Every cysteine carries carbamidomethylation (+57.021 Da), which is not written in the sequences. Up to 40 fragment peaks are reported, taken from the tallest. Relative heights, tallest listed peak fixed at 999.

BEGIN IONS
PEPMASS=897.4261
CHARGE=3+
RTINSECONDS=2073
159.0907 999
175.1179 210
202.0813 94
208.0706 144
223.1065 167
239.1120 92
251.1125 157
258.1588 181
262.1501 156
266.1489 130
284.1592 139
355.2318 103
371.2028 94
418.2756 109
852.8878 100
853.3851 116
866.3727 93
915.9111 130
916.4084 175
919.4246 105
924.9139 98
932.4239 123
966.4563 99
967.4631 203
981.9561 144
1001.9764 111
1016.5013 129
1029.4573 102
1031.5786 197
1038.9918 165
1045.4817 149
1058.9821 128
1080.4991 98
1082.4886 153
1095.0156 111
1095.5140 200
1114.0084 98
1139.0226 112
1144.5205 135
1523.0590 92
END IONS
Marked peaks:
ion	m/z
y1	175.1179
y17++	1038.9918
y18++	1095.5140
b10	1082.4886
b20++	1144.5205
y6-H2O++	371.2028
Potential peptides:
1. NGLTDLTDLTQTMYVLNRAEIDR with a potassium ion in place of a proton (+37.956 Da) (unlocalised) [about even]
Measured neutral mass: 2689.256 Da

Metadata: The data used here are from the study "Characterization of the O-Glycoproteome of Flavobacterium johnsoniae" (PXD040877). The origin of the sample is Flavobacterium johnsoniae UW101. Proteolysis was carried out with trypsin. Mass spectrometer: Orbitrap Fusion Lumos.